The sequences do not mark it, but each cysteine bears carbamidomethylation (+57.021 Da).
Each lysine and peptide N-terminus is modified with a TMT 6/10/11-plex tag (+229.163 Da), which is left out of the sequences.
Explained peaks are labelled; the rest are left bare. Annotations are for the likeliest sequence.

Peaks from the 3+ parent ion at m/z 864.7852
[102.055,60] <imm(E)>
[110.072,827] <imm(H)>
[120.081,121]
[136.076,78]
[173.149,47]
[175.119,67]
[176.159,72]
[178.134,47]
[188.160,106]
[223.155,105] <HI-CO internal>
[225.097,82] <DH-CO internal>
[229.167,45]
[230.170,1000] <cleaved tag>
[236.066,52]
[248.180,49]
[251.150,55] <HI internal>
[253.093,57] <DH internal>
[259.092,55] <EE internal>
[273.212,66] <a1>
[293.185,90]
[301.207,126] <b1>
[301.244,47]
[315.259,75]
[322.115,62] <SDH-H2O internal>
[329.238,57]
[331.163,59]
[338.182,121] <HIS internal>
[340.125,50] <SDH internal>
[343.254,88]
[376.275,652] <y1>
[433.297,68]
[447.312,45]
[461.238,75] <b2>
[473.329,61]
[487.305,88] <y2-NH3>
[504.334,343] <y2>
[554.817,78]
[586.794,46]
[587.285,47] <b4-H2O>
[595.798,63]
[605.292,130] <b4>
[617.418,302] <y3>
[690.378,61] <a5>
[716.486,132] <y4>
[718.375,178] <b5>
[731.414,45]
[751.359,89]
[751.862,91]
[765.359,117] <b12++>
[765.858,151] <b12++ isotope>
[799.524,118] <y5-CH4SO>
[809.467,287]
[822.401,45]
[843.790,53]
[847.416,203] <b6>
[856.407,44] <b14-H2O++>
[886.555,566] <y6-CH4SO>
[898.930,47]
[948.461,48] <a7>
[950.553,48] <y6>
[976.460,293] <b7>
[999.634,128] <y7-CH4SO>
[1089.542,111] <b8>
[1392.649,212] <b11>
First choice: ACGSIEELTSDHISM(+15.99)VIQK
ID confidence: confident, 99%
Not ruled out: none
PTMs: oxidation on M15
Formula: C104[13C]8H188N26[15N]2O37S2
Matched intensity: 76%
Protein: Sacsin (Sacs, Q9JLC8)
Taxon: Mus musculus
Measured neutral mass: 2591.334 Da
Residues whose order the peaks leave open: G3-S4, T9-D11, S14-M15

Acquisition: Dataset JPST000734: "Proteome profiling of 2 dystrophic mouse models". Taxon: Mus musculus. The sample: strain: C57BL/6 background; material: tibialis anterior muscle; health: mixed: healthy and Duchenne muscular dystrophy models; multiplexed genotypes: wild type, mdx, mdx52 (3 mice each); fraction: IEF fraction 57. Enzyme used for proteolysis: trypsin. For these measurements the instrument was Q Exactive and fragmentation was done by HCD.